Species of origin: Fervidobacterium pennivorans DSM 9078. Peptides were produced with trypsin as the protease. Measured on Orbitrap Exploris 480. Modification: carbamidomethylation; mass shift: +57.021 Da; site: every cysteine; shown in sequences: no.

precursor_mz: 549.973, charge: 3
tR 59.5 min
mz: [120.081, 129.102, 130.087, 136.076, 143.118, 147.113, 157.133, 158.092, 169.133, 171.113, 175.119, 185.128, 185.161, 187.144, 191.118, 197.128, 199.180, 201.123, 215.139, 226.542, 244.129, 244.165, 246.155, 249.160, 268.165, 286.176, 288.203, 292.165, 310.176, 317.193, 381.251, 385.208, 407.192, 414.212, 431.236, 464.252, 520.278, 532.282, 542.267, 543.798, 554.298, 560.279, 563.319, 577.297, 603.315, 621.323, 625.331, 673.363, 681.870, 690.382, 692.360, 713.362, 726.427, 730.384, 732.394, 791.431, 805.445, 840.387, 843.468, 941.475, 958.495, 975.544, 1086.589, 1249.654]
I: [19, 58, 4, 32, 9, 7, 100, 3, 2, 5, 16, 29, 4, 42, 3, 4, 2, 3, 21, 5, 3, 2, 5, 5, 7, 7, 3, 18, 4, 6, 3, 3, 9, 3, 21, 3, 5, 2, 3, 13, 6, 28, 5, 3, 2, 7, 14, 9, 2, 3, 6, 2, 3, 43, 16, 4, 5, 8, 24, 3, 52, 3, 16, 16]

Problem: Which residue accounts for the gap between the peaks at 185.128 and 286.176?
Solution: Peak-to-peak difference 101.048; matches threonine (T), residue mass 101.048.

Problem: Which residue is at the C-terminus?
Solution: Residue: arginine (R).

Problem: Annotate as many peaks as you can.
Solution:
- y1 +R, 175.119
- y2 +A, 246.155
- y3 +A, 317.193
- y4 +N, 431.236
- y5 +E, 560.279
- y6 +L, 673.363
- y7 +G, 730.384
- y8 +I, 843.468
- y9 +D, 958.495
- y10 +K, 1086.589
- y10(2+), 543.798
- y11 +Y, 1249.654
- y11(2+), 625.331
- y12(2+) +I, 681.870
- y13(2+) +T, 732.394
- b2 +AI, 185.128
- b3 +T, 286.176
- b7, 805.445
- b9 +IG, 975.544
- y1-NH3, 158.092
- y4-NH3, 414.212
- y5-H2O, 542.267
- y7-NH3, 713.362
- y9-NH3, 941.475
- b3-H2O, 268.165
- b4-H2O, 381.251
- a2, 157.133
- internal-IG-CO, 143.118
- internal-IG, 171.113
- internal-IT-CO, 187.144
- internal-IT-H2O, 197.128
- internal-IT, 215.139
- internal-KD, 244.129
- internal-YKD, 407.192
- internal-IYKD, 520.278
- immonium Y, 136.076

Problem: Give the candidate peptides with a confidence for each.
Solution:
* AITIYKDIGLENAAR - 0.99
Probably co-isolated: KYTAVELGDNPFYK, 3+, precursor 548.95. Ions: y1 147.113, b2 292.165, y2 310.176, b4 464.252, y4 554.298, b5 563.319, b6 692.360, y7 840.387